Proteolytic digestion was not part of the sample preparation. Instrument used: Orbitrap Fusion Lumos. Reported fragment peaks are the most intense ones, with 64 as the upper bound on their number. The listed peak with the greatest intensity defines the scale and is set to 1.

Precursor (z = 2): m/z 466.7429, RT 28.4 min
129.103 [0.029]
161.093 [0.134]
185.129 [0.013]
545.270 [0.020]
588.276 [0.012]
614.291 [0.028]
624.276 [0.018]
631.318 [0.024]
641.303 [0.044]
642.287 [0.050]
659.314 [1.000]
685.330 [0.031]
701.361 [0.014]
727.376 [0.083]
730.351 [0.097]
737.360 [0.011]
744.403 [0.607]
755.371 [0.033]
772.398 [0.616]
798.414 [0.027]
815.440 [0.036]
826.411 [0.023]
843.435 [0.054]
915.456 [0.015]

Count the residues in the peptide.
A total of 9 residues.

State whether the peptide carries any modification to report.
No, there is none to report.

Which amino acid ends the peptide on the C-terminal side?
A, alanine.

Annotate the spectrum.
y2 161.093; internal-IA 185.129; b5 545.270; a6 631.318; b6-H2O 641.303; b6-NH3 642.287; b6 659.314; a7 744.403; b7-NH3 755.371; b7 772.398; a8 815.440; b8-NH3 826.411; b8 843.435

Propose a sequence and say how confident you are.
1. AERSTNIAA, 95%

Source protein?
5'-deoxynucleotidase HDDC2 (HDDC2, Q7Z4H3), residues 189 to 197.

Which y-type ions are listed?
y2.

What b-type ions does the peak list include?
b5, b6, b7 and b8.